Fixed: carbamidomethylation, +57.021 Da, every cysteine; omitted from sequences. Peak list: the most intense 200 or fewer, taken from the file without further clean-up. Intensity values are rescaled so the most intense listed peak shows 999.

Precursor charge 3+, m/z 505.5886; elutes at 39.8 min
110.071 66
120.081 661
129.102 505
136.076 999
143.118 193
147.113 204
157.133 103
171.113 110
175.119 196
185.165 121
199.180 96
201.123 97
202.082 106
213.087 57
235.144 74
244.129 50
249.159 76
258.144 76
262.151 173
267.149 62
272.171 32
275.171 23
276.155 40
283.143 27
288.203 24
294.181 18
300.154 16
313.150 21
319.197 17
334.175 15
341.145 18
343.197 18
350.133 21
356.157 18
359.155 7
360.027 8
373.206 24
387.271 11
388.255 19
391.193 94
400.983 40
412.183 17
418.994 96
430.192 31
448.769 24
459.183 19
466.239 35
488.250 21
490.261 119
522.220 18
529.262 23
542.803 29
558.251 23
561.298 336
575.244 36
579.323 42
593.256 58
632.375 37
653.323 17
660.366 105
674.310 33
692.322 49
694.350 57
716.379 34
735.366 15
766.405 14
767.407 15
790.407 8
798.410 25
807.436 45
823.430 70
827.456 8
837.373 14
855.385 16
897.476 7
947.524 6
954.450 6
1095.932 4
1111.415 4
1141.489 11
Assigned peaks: 175.119 y1 +R, 262.151 y2 +S, 391.193 y3 +E, 490.261 y4 +V, 561.298 y5 +A, 660.366 y6 +V, 823.430 y7 +Y, 350.133 b3 +YGE, 522.220 b5 +TA, 593.256 b6 +A, 692.322 b7 +V, 855.385 b8 +Y, 954.450 b9 +V, 575.244 b6-H2O, 674.310 b7-H2O, 837.373 b8-H2O, 244.129 int. TAA, 300.154 int. AVE, 334.175 int. AVY, 343.197 int. TAAV, 359.155 int. GETA, 136.076 imm Y
Candidate sequences:
* YGETAAVYVAVESR (0.99)
Modifications: none | Molecular formula: C67H103N17O23 | Calculated mass: 1513.7413 Da | Error: +1.8 ppm | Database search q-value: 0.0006 | Species: Bos taurus | Observed mass: 1513.744 Da | Stretches of unproven order: Y1-E3, T4-A5

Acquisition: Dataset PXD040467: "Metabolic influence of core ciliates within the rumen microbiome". Material from Bos taurus was analysed. Experimental condition: material: rumen fluid; extract: SDS lysate, in-gel tryptic digest. Protease: trypsin. Instrument | Q Exactive HF.